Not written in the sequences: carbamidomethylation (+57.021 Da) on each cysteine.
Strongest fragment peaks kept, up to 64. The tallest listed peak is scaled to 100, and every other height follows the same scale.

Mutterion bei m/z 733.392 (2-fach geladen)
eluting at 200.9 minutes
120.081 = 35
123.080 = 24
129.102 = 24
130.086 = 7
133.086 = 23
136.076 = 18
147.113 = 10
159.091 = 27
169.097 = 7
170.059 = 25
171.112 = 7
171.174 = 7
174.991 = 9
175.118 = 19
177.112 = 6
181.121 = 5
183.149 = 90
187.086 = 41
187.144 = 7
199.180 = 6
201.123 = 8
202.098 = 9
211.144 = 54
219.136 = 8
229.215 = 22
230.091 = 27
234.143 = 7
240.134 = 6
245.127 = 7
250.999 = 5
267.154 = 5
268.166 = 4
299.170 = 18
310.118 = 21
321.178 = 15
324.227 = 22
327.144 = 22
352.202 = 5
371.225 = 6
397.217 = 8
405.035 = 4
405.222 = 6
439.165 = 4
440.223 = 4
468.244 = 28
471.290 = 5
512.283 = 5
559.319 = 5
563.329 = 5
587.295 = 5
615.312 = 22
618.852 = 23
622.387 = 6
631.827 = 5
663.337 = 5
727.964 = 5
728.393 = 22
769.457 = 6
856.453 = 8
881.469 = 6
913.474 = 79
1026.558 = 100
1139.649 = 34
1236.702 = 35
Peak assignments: y9+ at 1026.56 | int. PI-CO at 183.15 | y8+ at 913.47 | int. PI at 211.14 | imm. F at 120.08 | y11+ at 1236.70 | y10+ at 1139.65 | y4+ at 468.24 | imm. W at 159.09 | b1+ at 230.09 | y1-H2O+ at 129.10 | y11++ at 618.85 | y5+ at 615.31 | y6+ at 728.39 | int. PIL at 324.23 | b2+ at 327.14 | int. LGQ at 299.17 | y3+ at 321.18 | y1+ at 147.11 | a1+ at 202.10 | y7+ at 856.45 | y1-NH3+ at 130.09 | y2+ at 234.14 | int. LG at 171.11 | int. PILGQL at 622.39 | b3+ at 440.22
Hits:
  (+43.01)-WPILGQLFFSSK (confidence 99%)
PTMs: carbamylation on the N-terminus
Molecular formula: C72H104N16O17
Matched intensity: 67%
Protein match: U3 small nucleolar RNA-associated protein 25 homolog (UTP25, Q68CQ4)
Protein positions: 218-229
Measured neutral mass: 1464.769 Da
Order not fixed by the main ion series: none

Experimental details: The sample was sourced from Homo sapiens. Conditions of this sample: run type: fraction series; strain: HEK293; material: cells; dose: 1 mg peptide; fraction: 04. Protease used: trypsin. Acquired with HCD fragmentation.